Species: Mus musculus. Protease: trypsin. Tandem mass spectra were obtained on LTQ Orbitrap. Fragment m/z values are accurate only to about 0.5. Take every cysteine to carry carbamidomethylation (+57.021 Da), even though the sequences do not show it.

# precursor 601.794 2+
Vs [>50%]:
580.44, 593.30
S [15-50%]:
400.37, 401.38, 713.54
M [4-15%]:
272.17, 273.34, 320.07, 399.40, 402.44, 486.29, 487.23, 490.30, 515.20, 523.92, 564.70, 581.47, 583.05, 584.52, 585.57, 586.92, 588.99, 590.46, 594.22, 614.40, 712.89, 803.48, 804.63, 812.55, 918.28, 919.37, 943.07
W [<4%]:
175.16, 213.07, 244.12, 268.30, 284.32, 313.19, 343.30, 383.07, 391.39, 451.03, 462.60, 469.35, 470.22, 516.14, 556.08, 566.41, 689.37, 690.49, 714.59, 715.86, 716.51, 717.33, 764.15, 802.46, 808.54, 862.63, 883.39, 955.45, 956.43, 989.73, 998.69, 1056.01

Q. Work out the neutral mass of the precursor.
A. It is 1201.573 Da, since (m/z − 1.00728) × 2 gives that value.

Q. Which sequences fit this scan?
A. FGDAVVQSDMK(+6)
Confidence in the match: 0.99

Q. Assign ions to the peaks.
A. {"284.32": "y2", "320.07": "b3", "391.39": "b4", "399.40": "y3", "469.35": "y4-NH3", "486.29": "y4", "490.30": "b5", "614.40": "y5", "689.37": "a7", "713.54": "y6", "714.59": "y6 13C", "812.55": "y7", "883.39": "y8", "919.37": "b9", "998.69": "y9"}

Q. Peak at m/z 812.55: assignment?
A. m/z 812.55: y7, the last 7 residues (VVQSDMK), charge 1+.

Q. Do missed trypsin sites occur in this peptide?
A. Missed cleavages: none.

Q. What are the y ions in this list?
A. y2, y3, y4, y5, y6, y7, y8 and y9.